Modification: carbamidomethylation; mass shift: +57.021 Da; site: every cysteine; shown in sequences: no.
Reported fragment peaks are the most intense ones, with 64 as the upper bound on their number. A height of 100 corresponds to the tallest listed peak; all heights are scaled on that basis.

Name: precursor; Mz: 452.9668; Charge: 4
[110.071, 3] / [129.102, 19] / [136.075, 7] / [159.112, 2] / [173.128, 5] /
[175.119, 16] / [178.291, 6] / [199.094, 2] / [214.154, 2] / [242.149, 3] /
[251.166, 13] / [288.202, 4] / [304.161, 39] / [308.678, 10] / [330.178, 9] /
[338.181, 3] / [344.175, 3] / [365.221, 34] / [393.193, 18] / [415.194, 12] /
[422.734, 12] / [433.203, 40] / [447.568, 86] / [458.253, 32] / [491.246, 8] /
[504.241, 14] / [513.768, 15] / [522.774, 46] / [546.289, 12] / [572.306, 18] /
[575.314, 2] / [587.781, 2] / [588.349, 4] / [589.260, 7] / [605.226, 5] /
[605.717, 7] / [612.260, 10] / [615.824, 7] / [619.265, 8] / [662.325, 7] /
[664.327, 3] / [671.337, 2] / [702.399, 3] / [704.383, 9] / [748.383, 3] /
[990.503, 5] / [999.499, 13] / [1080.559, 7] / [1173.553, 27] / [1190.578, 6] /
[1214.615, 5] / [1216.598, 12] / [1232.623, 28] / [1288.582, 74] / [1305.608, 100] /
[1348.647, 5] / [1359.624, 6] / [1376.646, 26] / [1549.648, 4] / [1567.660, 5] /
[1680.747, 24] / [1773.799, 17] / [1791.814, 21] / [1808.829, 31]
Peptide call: KIQVLQQQADDAEER, carrying a calcium ion in place of two protons (+37.947 Da) at an undetermined site (90%)
Peak assignments:
[110.071, 3] = ? / [129.102, 19] = ? / [136.075, 7] = ? / [159.112, 2] = ? / [173.128, 5] = ? /
[175.119, 16] = y1 / [178.291, 6] = ? / [199.094, 2] = ? / [214.154, 2] = int(IQ-CO) / [242.149, 3] = int(IQ) /
[251.166, 13] = ? / [288.202, 4] = ? / [304.161, 39] = y2 / [308.678, 10] = ? / [330.178, 9] = ? /
[338.181, 3] = ? / [344.175, 3] = ? / [365.221, 34] = ? / [393.193, 18] = ? / [415.194, 12] = y3-H2O /
[422.734, 12] = ? / [433.203, 40] = y3 / [447.568, 86] = ? / [458.253, 32] = ? / [491.246, 8] = ? /
[504.241, 14] = y4 / [513.768, 15] = ? / [522.774, 46] = ? / [546.289, 12] = ? / [572.306, 18] = ? /
[575.314, 2] = ? / [587.781, 2] = ? / [588.349, 4] = ? / [589.260, 7] = ? / [605.226, 5] = y10-H2O^2 /
[605.717, 7] = y10-NH3^2 / [612.260, 10] = ? / [615.824, 7] = ? / [619.265, 8] = y5 / [662.325, 7] = ? /
[664.327, 3] = ? / [671.337, 2] = ? / [702.399, 3] = ? / [704.383, 9] = ? / [748.383, 3] = ? /
[990.503, 5] = ? / [999.499, 13] = ? / [1080.559, 7] = ? / [1173.553, 27] = b10-NH3 / [1190.578, 6] = b10 /
[1214.615, 5] = ? / [1216.598, 12] = ? / [1232.623, 28] = ? / [1288.582, 74] = b11-NH3 / [1305.608, 100] = b11 /
[1348.647, 5] = a12 / [1359.624, 6] = b12-NH3 / [1376.646, 26] = b12 / [1549.648, 4] = y13-H2O / [1567.660, 5] = y13 /
[1680.747, 24] = y14 / [1773.799, 17] = ? / [1791.814, 21] = ? / [1808.829, 31] = p

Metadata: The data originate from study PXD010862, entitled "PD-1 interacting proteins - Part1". Sample organism: Mus musculus. The sample: material: CD4+ effector T cells; extract: Strep-Tactin affinity purification of PD-1 complexes. Proteins were subjected to digestion with trypsin. The experiment used Orbitrap Fusion Lumos as its mass spectrometer. The software merged each recognised isotope cluster into one peak at charge 1.